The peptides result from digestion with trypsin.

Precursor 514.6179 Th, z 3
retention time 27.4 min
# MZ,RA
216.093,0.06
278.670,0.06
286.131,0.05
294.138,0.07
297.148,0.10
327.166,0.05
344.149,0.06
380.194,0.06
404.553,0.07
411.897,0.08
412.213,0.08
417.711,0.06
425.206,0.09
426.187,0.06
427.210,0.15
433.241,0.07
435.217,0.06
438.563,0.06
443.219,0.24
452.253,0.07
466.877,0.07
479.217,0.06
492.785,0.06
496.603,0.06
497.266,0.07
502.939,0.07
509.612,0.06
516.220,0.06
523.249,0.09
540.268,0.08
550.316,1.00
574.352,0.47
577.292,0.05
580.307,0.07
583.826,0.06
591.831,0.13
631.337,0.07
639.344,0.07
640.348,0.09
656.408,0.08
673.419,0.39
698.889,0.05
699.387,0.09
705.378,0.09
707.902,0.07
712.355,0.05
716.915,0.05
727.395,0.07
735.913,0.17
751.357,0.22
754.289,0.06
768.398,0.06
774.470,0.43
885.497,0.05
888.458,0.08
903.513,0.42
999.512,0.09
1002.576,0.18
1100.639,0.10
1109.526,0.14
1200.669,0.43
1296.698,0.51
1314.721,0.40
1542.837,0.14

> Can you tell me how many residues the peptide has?
Number of residues: 15.

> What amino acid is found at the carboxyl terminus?
The residue is lysine (K).

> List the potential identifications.
AGVNTPVETVDAIKK
Match probability: 0.99
Alternatives: none

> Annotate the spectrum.
y(5) (574.352), y(6) (673.419), y(7) (774.470), y(8) (903.513), y(8)^2 (452.253), y(9) (1002.576), y(10)^2 (550.316), y(11) (1200.669), y(12) (1314.721), y(14)^2 (735.913), b(5) (443.219), b(6) (540.268), b(7) (639.344), b(8) (768.398), y(5)-H2O^2 (278.670), y(6)-NH3 (656.408), y(8)-H2O (885.497), y(9)-H2O^2 (492.785), y(11)-H2O^2 (591.831), y(12)-H2O (1296.698), y(13)-NH3^2 (698.889), y(14)-NH3^2 (727.395), b(5)-H2O (425.206), b(6)-NH3 (523.249), b(8)-NH3 (751.357), VNTP internal (412.213)